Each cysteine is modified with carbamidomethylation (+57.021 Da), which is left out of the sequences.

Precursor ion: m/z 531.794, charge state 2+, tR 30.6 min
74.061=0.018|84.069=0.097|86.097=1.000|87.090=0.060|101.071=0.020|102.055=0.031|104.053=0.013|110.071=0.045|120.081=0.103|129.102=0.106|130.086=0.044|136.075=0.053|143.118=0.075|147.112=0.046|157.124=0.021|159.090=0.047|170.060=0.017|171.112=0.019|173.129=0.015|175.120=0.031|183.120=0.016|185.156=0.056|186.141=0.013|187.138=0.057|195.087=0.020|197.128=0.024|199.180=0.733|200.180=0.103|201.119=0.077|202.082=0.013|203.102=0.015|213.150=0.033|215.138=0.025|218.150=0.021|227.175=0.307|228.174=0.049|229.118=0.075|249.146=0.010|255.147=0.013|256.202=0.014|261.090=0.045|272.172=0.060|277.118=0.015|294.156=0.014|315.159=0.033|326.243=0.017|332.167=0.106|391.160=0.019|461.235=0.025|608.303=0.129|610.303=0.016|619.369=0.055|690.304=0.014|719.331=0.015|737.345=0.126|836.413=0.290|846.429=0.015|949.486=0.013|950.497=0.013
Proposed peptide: LIVEFENAK (confidence 0.80) or LLVEFENAK (confidence 0.15)
Neutral mass: 1061.573 Da
Peak identities, assuming the first: 86.097 imm. L/I; 102.055 imm. E; 120.081 imm. F; 129.102 y1-H2O; 130.086 y1-NH3; 147.112 y1; 199.180 a2; 218.150 y2; 227.175 b2; 229.118 VE internal; 277.118 EF internal; 326.243 b3; 391.160 FEN internal; 461.235 y4; 608.303 y5; 719.331 y6-H2O; 737.345 y6; 836.413 y7

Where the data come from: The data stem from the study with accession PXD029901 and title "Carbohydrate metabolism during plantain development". The sample material stems from Musa AAB Group. Conditions of this sample: material: fruit pulp; extract: phenol extraction, ammonium acetate precipitation, tryptic digest. The proteins had been digested by trypsin. The mass spectrometer was Q Exactive.